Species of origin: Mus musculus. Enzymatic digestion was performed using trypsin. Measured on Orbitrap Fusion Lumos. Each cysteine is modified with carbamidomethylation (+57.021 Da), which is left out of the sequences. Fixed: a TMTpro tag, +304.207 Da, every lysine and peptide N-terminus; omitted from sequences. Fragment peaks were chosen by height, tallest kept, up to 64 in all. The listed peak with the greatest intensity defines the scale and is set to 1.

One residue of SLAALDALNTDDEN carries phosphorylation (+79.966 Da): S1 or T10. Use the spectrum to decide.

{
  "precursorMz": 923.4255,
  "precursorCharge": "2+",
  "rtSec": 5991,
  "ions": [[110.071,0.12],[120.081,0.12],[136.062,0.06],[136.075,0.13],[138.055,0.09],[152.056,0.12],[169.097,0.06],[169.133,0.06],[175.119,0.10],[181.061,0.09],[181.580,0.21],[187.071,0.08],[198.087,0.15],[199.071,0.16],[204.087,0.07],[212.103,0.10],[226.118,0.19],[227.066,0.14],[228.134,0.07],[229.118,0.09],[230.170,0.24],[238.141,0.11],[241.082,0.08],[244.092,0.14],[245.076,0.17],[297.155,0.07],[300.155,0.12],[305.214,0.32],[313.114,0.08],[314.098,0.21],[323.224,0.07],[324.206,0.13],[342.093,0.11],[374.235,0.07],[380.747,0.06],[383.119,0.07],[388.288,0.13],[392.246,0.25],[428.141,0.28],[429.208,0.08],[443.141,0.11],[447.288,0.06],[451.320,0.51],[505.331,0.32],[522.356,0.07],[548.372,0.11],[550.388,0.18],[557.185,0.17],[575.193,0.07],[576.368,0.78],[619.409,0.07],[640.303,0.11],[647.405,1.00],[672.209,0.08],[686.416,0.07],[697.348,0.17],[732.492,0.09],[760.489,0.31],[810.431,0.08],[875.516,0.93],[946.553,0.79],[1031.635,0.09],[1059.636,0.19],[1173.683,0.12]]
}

The modification is assigned to T10: SLAALDALNT(ph)DDEN. The assignment to T10 agrees with b4 at 647.405, b6 at 875.516 and b7 at 946.553, while the assignment to S1 does not.

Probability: 99%
Peak identities: 187.07 is DA internal; 228.13 is LN internal; 229.12 is LD internal; 244.09 is y2-H2O; 245.08 is y2-NH3; 300.16 is ALD internal; 305.21 is cleaved tag; 392.25 is b1; 505.33 is b2; 548.37 is a3; 575.19 is y5-H3PO4; 576.37 is b3; 619.41 is a4; 647.41 is b4; 732.49 is a5; 760.49 is b5; 875.52 is b6; 946.55 is b7; 1031.64 is a8; 1059.64 is b8; 1173.68 is b9